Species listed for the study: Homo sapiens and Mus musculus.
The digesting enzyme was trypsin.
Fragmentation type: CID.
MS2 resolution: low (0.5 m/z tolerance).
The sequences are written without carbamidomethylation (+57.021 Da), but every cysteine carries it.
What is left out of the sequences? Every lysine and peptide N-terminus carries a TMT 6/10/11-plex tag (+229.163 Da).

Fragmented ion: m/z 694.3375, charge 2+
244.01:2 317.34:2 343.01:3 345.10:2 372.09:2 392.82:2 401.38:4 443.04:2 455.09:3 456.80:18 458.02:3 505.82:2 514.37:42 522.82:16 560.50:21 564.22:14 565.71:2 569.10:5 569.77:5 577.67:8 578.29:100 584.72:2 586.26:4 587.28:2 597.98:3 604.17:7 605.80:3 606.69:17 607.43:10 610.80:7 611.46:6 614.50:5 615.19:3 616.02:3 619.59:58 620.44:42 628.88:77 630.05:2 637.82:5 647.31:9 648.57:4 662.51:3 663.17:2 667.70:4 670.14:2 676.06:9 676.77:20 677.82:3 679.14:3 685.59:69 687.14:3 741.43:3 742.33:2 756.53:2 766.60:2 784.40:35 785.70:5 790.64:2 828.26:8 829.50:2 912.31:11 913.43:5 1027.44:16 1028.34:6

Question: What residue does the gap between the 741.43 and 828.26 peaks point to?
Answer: The step is 86.83; serine (S) has residue mass 87.03 and matches it.

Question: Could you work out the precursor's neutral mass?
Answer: From (m/z − 1.00728) × 2 we get 1386.660 Da.

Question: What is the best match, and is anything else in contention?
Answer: SGGESHQDQTL
Reliability: 0.99

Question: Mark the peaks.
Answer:
  317.34 b1
  456.80 b7^2+
  514.37 b8^2+
  560.50 b4
  578.29 b9^2+
  586.26 y5-H2O
  604.17 y5
  628.88 b10^2+
  647.31 b5
  685.59 p-H2O^2+
  741.43 y6
  784.40 b6
  828.26 y7
  912.31 b7
  913.43 b7 isotope
  1027.44 b8
  1028.34 b8 isotope